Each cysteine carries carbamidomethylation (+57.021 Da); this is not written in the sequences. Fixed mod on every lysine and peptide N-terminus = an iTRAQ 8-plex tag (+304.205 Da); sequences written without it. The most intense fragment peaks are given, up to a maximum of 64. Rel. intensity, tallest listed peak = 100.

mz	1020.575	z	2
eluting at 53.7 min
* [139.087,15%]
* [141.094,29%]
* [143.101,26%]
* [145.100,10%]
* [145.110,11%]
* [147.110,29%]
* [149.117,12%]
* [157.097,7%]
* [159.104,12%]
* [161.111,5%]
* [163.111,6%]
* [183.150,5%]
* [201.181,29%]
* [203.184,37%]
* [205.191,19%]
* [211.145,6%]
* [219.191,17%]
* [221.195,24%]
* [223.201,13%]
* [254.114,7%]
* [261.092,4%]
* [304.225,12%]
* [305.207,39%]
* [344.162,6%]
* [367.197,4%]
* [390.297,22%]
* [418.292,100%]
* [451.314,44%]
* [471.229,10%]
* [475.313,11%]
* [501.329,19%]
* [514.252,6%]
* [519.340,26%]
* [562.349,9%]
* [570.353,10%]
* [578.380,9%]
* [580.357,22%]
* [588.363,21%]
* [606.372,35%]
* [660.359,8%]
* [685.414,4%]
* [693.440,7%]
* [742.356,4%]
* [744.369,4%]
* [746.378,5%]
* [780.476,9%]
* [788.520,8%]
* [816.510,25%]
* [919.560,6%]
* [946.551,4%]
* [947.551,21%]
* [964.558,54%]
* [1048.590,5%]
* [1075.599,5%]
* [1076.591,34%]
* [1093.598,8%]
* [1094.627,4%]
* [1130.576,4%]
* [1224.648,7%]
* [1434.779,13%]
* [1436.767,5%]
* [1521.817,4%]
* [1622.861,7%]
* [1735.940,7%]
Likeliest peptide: ITSPLMEPSSIEK 99%
PTMs: only the fixed ones | Elemental formula: C76[13C]14H154N20[15N]2O28S | Calculated monoisotopic mass: 2039.1434 Da | Matched intensity: 58% | From protein: Proteasome subunit alpha type (PSMA5, A0A8D0NTD4) | Protein's organism: Sus scrofa
Identified fragments: 183.150 -> internal PL-CO; 211.145 -> internal PL; 261.092 -> internal ME; 390.297 -> a1; 418.292 -> b1; 451.314 -> y1; 471.229 -> internal PLME; 501.329 -> b2-H2O; 514.252 -> internal PSSIE; 519.340 -> b2; 562.349 -> y2-H2O; 578.380 -> a3; 580.357 -> y2; 588.363 -> b3-H2O; 606.372 -> b3; 660.359 -> y9-H2O^2+; 685.414 -> b4-H2O; 693.440 -> y3; 780.476 -> y4; 788.520 -> a5; 816.510 -> b5; 919.560 -> a6; 946.551 -> y6-H2O; 947.551 -> b6; 964.558 -> y6; 1048.590 -> a7; 1075.599 -> y7-H2O; 1076.591 -> b7; 1093.598 -> y7; 1224.648 -> y8; 1434.779 -> y10; 1521.817 -> y11; 1622.861 -> y12

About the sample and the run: Taxon: Sus scrofa domesticus. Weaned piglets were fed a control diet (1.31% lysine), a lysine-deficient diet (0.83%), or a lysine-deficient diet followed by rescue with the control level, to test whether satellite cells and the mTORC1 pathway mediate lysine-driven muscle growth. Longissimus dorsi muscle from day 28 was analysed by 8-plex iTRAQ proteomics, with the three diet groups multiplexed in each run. The sample: run type: fraction series; strain: Duroc x Landrace x Large White crossbred; material: longissimus dorsi skeletal muscle; multiplexed diets: control (1.31% lysine), lysine deficiency (0.83% lysine), lysine rescue, pooled reference; fraction: 14. Proteolytic enzyme: trypsin. Spectra were recorded on Orbitrap Fusion using HCD fragmentation.